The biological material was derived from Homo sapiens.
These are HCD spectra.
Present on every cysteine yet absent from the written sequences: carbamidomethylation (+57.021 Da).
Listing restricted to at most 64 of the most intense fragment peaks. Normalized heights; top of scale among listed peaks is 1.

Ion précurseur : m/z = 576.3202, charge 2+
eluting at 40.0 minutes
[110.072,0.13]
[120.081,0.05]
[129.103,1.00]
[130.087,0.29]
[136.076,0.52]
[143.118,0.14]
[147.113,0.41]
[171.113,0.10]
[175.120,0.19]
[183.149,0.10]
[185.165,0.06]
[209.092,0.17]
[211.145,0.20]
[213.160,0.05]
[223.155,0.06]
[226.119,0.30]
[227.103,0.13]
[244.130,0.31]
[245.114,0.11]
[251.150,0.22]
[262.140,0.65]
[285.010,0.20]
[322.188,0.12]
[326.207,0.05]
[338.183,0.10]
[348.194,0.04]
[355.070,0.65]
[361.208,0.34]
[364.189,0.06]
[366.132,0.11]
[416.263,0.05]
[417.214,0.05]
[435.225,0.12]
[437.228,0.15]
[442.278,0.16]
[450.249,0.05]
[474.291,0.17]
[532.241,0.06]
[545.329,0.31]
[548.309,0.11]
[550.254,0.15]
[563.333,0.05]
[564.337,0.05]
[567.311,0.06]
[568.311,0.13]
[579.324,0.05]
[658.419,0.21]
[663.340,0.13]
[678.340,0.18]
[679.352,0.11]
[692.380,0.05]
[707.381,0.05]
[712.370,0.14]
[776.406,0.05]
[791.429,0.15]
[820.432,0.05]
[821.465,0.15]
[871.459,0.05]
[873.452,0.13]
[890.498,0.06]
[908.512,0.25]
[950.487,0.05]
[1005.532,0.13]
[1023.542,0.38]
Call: KDSYLALVDK (99%)
Formula: C52H86N12O17 | Calculated mass: 1150.6234 Da | Intensity explained: 60% | Backbone bonds with an ion: 9 of 9 | Stretches of unproven order: none
Marked peaks:
* 147.113 = y1
* 262.140 = y2
* 361.208 = y3
* 474.291 = y4
* 545.329 = y5
* 658.419 = y6
* 821.465 = y7
* 908.512 = y8
* 1023.542 = y9
* 244.130 = b2
* 678.340 = b6
* 791.429 = b7
* 890.498 = b8
* 1005.532 = b9
* 129.103 = y1-H2O
* 130.087 = y1-NH3
* 245.114 = y2-NH3
* 226.119 = b2-H2O
* 227.103 = b2-NH3
* 567.311 = p-H2O 2+
* 185.165 = LV-CO internal
* 213.160 = LV internal
* 348.194 = YLA internal
* 364.189 = SYL internal
* 366.132 = DSY internal
* 435.225 = SYLA internal
* 136.076 = immonium Y